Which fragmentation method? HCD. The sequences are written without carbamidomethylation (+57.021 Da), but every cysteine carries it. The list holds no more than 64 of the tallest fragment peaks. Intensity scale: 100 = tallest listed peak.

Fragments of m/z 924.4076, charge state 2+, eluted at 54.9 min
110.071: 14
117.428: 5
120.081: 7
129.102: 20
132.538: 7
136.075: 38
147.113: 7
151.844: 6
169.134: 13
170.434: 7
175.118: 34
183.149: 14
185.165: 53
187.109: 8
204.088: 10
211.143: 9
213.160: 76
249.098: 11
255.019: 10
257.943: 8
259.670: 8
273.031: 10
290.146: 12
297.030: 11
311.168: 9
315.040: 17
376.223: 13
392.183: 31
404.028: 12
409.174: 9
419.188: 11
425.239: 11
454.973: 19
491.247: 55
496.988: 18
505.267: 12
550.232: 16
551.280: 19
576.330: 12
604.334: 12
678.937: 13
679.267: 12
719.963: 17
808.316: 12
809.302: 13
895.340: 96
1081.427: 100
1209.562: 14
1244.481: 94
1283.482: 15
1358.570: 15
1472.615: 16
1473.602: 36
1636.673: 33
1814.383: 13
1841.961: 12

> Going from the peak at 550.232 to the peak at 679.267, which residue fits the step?
It works out to 129.035, which fits glutamate (E) (residue mass 129.043).

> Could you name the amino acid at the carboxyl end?
R, that is, arginine.

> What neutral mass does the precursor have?
Evaluating 2 × (m/z − 1.00728) gives 1846.801 Da.

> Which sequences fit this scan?
1) VLYDIYWSEEMEDR (99%)

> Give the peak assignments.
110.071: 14 ?
117.428: 5 ?
120.081: 7 ?
129.102: 20 ?
132.538: 7 ?
136.075: 38 Imm-Y
147.113: 7 ?
151.844: 6 ?
169.134: 13 ?
170.434: 7 ?
175.118: 34 y1
183.149: 14 ?
185.165: 53 a2
187.109: 8 ?
204.088: 10 ?
211.143: 9 ?
213.160: 76 b2
249.098: 11 ?
255.019: 10 ?
257.943: 8 ?
259.670: 8 ?
273.031: 10 ?
290.146: 12 y2
297.030: 11 ?
311.168: 9 ?
315.040: 17 ?
376.223: 13 b3
392.183: 31 LYD internal
404.028: 12 ?
409.174: 9 ?
419.188: 11 y3
425.239: 11 ?
454.973: 19 ?
491.247: 55 b4
496.988: 18 ?
505.267: 12 LYDI internal
550.232: 16 y4
551.280: 19 ?
576.330: 12 ?
604.334: 12 b5
678.937: 13 ?
679.267: 12 y5
719.963: 17 ?
808.316: 12 y6
809.302: 13 ?
895.340: 96 y7
1081.427: 100 y8
1209.562: 14 ?
1244.481: 94 y9
1283.482: 15 ?
1358.570: 15 ?
1472.615: 16 y11
1473.602: 36 ?
1636.673: 33 ?
1814.383: 13 ?
1841.961: 12 ?

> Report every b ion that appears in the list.
b2, b3, b4 and b5.